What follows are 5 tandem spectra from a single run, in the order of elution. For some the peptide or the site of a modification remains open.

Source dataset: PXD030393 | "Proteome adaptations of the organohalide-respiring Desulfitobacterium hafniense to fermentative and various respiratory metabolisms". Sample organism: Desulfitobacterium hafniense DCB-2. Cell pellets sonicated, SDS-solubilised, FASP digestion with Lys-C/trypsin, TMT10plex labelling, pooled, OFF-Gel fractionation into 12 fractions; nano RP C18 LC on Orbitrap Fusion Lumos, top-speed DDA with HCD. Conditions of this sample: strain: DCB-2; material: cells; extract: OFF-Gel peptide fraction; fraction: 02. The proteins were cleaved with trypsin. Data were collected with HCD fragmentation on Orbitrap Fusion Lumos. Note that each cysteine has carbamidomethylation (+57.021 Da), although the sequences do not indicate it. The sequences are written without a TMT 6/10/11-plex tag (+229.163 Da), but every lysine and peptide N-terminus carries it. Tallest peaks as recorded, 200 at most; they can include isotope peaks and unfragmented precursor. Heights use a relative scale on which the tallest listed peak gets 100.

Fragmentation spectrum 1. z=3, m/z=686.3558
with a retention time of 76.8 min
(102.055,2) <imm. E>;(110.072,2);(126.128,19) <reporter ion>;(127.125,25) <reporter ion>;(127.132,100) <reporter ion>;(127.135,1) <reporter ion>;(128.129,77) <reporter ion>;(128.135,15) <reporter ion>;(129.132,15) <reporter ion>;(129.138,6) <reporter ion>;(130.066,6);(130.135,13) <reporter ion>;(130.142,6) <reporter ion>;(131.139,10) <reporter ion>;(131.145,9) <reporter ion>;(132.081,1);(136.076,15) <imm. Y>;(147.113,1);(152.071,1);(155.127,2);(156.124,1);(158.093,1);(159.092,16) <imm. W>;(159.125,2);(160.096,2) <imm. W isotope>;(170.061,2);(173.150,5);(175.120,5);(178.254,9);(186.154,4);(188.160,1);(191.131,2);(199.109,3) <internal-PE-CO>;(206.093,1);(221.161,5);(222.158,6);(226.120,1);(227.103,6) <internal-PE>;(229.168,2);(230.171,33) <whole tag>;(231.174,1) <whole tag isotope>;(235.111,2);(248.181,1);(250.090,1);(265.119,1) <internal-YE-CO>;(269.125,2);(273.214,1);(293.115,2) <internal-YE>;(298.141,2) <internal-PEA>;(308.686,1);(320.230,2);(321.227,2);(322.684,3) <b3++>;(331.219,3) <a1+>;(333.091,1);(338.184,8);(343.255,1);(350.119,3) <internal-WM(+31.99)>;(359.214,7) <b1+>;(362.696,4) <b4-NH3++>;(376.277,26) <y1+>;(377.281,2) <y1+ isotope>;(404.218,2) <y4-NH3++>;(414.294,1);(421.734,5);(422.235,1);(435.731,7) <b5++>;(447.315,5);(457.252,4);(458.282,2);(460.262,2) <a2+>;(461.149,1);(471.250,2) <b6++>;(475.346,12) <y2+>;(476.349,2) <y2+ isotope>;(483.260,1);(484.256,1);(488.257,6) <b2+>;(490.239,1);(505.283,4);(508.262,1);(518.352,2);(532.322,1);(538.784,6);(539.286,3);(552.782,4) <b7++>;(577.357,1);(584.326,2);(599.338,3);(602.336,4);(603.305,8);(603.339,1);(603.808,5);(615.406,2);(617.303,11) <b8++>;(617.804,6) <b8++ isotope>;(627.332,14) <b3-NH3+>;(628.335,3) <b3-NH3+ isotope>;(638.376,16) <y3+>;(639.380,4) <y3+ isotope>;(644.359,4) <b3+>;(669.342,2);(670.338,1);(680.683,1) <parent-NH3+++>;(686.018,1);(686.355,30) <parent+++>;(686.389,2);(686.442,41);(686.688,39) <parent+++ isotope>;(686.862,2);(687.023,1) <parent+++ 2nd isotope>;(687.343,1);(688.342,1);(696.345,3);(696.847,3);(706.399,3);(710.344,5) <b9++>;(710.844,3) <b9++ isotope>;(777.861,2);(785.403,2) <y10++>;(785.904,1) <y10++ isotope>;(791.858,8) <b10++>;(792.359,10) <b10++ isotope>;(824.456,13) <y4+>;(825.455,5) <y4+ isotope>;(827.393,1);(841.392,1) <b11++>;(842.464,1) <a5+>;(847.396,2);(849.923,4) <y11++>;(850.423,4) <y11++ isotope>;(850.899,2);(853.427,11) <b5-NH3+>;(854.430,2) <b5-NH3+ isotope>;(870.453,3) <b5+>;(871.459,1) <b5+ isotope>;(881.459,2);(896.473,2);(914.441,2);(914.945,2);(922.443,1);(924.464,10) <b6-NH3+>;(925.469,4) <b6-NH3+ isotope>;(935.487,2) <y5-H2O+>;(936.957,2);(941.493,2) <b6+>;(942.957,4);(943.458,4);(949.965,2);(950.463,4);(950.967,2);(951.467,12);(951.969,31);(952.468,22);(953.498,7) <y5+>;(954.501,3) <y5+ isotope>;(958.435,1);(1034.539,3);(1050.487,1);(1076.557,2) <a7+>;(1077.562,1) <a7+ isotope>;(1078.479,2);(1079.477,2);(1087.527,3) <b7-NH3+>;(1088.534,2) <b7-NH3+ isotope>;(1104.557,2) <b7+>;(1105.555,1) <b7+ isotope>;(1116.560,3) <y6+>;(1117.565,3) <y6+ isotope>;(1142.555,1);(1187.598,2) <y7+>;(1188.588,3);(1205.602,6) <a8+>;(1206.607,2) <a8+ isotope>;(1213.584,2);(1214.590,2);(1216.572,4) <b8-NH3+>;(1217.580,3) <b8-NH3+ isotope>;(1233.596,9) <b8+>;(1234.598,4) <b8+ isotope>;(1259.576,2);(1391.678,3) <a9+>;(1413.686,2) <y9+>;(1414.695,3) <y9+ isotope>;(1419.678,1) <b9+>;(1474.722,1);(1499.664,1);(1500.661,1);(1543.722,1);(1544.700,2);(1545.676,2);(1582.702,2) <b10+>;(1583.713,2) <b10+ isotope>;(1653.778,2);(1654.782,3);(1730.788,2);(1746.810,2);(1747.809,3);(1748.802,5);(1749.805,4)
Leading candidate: EERPEAYEWM(+31.99)VK 0.90
PTMs: dioxidation on M10; Error: +5.6 ppm; Explained intensity: 68%; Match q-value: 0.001; Protein match: Dihydropteroate synthase DHPS (Dhaf_2792, B8FX97); Residues: 53-64; Protein's organism: Desulfitobacterium hafniense

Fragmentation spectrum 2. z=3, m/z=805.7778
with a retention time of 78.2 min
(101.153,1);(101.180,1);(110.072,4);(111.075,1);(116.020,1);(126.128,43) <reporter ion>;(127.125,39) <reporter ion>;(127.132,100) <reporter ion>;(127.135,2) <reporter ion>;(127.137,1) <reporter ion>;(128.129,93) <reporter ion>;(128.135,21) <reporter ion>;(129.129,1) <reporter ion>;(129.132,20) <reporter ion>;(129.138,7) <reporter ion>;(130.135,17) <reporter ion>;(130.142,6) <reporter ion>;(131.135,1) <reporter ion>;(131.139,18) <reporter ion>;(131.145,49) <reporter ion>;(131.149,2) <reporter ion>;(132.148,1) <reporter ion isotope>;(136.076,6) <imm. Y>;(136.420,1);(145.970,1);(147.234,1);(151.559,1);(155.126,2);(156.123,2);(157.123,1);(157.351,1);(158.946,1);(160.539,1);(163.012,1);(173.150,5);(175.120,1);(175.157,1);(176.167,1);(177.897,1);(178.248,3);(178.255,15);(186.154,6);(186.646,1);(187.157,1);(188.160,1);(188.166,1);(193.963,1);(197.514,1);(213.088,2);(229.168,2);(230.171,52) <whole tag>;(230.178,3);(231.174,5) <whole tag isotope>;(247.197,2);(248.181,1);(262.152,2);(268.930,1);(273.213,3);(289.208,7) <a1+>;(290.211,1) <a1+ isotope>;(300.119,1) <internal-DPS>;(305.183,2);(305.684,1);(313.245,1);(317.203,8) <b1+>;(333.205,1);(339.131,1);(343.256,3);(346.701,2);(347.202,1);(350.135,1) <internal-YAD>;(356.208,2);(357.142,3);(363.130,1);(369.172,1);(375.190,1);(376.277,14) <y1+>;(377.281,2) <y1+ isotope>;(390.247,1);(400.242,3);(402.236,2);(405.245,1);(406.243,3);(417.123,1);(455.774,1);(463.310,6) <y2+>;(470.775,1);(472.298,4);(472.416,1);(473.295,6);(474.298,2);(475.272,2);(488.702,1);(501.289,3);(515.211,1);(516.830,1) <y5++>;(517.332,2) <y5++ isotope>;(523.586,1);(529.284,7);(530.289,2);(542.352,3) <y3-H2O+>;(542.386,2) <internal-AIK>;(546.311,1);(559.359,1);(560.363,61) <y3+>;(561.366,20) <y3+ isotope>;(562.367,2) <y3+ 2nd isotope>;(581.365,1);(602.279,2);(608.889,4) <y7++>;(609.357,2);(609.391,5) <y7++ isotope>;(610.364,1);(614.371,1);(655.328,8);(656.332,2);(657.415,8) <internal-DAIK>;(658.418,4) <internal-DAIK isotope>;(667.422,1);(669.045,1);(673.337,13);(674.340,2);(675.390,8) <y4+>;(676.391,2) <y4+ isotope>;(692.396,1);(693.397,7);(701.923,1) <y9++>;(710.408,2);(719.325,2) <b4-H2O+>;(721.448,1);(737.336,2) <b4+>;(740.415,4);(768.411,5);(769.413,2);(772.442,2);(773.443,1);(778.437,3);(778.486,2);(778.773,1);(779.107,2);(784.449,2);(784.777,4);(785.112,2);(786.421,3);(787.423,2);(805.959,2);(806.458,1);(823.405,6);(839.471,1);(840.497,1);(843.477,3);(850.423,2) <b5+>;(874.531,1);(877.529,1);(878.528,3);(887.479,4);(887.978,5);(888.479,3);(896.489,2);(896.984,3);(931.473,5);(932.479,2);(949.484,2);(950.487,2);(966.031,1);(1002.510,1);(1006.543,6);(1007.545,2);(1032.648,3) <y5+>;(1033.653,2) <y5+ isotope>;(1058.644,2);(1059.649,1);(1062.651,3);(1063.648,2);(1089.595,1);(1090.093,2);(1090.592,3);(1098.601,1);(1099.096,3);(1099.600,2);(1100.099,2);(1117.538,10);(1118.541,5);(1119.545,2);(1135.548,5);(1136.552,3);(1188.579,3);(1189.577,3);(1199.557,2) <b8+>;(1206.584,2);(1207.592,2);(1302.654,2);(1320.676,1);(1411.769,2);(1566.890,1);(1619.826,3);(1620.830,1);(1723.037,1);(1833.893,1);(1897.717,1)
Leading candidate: SM(+31.99)EQIYADAIKDPSK 0.85
PTMs: dioxidation on M2; Error: +6.0 ppm; Explained intensity: 65%; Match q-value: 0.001; Protein match: CO-methylating acetyl-CoA synthase (Dhaf_2797, B8FXA2); Residues: 2-16; Protein's organism: Desulfitobacterium hafniense

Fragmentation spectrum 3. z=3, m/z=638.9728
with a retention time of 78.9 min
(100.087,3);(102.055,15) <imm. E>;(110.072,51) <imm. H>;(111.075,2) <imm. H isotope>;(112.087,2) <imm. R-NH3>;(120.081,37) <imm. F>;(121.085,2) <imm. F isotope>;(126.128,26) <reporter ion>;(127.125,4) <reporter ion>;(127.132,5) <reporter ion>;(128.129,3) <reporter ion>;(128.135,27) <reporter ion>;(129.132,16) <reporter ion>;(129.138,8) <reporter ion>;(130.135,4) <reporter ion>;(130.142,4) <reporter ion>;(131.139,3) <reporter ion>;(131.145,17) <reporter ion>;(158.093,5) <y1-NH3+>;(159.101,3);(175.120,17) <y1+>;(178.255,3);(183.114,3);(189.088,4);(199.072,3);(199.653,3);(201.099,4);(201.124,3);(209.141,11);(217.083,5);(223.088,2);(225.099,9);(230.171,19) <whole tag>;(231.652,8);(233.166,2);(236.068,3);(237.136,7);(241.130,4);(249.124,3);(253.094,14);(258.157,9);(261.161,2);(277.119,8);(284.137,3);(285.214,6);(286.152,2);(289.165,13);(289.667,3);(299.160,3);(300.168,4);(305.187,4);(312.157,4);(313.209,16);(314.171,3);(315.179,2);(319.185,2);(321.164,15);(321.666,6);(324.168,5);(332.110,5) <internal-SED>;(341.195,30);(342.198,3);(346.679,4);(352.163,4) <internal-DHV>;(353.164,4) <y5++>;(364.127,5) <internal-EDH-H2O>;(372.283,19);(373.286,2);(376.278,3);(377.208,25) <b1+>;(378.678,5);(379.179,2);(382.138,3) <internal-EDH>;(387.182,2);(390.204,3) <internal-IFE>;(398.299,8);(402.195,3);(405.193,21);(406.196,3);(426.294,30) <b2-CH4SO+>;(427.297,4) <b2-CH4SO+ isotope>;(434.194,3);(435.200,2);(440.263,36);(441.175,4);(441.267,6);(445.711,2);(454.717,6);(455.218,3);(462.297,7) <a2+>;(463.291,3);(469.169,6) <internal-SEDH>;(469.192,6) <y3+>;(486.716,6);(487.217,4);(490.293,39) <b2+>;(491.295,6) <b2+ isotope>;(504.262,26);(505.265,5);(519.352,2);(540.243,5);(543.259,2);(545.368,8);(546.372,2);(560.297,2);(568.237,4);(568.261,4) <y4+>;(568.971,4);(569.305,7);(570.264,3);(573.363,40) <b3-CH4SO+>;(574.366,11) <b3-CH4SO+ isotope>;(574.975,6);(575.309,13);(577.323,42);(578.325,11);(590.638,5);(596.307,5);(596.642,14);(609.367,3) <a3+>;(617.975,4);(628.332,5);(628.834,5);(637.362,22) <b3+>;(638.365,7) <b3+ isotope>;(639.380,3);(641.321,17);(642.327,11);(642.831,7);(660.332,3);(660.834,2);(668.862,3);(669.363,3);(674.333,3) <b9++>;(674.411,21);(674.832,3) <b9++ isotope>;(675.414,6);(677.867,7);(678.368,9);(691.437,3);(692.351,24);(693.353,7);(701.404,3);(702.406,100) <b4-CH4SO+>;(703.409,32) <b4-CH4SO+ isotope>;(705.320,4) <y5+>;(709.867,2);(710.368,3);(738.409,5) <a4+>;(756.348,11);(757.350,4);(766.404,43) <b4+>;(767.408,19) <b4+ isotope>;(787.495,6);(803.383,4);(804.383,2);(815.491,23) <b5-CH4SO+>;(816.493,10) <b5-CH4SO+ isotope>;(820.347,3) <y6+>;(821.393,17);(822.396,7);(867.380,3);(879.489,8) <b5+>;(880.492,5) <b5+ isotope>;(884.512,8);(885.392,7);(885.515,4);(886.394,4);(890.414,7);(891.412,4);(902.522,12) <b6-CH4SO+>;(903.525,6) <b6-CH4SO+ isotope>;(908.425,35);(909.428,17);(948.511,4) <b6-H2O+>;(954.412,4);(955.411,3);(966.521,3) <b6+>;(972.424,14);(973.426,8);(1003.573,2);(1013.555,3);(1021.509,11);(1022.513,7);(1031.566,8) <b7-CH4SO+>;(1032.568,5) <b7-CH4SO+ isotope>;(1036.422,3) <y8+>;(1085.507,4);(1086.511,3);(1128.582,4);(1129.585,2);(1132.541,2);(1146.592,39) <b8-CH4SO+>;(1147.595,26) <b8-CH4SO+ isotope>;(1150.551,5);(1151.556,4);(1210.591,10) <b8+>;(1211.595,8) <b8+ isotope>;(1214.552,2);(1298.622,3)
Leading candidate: M(+15.99)IFELSEDHVMM(+31.99)R 0.50; M(+15.99)IFELSEDHVM(+31.99)MR 0.40
Positional isomers that this scan does not fully resolve.
Protein match: Acyl-CoA dehydrogenase domain protein (Dhaf_2863, B8FXG7); Residues: 1-13; Protein's organism: Desulfitobacterium hafniense

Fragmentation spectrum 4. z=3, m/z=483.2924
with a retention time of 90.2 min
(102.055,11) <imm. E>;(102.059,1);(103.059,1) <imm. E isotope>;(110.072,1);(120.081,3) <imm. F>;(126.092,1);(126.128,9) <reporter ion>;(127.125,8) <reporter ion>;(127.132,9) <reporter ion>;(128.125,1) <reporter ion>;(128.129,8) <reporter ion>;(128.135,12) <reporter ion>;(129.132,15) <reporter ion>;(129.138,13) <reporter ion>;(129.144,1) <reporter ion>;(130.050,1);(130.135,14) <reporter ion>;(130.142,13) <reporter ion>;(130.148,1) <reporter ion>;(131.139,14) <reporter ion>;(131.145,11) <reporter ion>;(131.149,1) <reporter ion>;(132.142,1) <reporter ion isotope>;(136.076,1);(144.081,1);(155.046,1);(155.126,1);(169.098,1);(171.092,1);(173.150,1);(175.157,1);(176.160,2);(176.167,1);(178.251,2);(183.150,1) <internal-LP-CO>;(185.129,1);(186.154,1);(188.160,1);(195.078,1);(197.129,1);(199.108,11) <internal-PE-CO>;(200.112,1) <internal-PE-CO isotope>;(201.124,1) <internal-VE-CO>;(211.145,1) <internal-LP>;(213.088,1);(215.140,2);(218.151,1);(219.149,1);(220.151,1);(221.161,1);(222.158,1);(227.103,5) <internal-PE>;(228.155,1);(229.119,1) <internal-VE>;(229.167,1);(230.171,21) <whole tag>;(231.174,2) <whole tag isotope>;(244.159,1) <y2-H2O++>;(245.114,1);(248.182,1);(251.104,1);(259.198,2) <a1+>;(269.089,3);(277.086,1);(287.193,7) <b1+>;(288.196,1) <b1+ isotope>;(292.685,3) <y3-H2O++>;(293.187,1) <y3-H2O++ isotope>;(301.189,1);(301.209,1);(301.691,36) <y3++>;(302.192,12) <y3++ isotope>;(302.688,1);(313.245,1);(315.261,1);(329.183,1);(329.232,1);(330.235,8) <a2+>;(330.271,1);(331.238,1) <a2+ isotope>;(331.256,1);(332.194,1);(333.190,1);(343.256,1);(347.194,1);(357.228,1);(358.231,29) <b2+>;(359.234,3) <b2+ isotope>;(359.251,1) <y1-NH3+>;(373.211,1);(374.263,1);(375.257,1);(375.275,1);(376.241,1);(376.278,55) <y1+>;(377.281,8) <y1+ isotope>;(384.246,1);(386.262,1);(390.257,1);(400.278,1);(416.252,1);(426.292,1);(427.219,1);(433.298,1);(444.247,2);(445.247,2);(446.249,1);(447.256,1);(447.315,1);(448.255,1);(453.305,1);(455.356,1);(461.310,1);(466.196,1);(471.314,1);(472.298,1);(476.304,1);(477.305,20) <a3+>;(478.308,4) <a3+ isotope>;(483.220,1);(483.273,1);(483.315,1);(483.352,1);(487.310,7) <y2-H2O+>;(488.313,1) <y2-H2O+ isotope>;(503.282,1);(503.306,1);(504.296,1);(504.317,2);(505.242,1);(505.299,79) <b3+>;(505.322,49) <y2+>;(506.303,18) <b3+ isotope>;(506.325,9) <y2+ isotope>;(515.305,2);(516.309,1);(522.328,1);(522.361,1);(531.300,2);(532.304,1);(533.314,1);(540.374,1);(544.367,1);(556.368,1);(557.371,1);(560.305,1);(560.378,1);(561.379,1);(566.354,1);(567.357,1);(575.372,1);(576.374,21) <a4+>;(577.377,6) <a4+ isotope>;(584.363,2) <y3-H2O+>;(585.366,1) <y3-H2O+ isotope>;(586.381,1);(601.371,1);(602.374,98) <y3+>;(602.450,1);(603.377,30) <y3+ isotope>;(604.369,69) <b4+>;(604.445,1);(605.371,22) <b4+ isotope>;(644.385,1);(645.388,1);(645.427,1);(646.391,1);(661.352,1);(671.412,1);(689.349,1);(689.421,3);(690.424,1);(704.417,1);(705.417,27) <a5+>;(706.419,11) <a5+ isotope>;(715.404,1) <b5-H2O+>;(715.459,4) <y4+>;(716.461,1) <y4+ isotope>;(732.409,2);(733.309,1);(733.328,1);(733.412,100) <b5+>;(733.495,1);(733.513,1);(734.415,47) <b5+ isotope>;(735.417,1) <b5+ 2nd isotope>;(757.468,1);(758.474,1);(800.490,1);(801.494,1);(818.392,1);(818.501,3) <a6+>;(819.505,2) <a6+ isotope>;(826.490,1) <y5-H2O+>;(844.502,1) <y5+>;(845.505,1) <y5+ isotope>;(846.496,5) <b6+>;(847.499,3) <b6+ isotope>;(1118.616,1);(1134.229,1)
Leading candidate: GAFVELPEK 0.99
PTMs: only the fixed ones; Error: +4.5 ppm; Explained intensity: 92%; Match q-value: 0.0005; Protein match: RNA binding S1 domain protein (Dhaf_0142, B8FZC7); Residues: 20-28; Protein's organism: Desulfitobacterium hafniense; Termini: one end was not made by the enzyme

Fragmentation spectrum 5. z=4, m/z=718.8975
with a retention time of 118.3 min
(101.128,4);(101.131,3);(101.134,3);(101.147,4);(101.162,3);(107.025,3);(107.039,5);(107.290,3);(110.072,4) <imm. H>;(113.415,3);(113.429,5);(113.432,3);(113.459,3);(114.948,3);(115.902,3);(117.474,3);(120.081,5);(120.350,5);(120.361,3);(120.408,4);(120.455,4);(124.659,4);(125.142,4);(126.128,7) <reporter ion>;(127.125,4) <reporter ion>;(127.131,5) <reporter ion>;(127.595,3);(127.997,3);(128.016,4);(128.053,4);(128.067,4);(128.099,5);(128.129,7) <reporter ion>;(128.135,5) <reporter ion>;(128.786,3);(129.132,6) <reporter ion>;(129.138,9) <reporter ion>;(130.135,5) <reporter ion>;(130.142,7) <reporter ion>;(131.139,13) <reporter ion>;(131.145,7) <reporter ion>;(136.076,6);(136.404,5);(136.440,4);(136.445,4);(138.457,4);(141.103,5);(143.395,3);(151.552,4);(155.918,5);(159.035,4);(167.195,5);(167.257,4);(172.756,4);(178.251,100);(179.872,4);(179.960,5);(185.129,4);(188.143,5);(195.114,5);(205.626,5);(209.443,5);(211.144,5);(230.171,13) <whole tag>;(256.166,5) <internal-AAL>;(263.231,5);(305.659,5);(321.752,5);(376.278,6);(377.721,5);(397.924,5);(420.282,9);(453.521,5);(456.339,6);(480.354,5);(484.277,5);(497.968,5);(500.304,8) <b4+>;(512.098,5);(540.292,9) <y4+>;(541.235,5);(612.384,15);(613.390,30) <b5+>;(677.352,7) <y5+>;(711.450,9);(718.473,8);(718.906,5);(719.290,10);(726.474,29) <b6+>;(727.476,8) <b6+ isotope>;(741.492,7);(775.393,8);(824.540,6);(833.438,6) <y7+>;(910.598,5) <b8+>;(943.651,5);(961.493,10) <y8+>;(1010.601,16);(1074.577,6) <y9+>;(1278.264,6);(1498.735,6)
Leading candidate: AGAALILAALTADGETEIQGVHHIDR selected as M+1 0.90
PTMs: only the fixed ones; Explained intensity: 31%; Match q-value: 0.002; Protein match: UDP-N-acetylglucosamine 1-carboxyvinyltransferase (murA, B8FZ31); Residues: 371-396; Protein's organism: Desulfitobacterium hafniense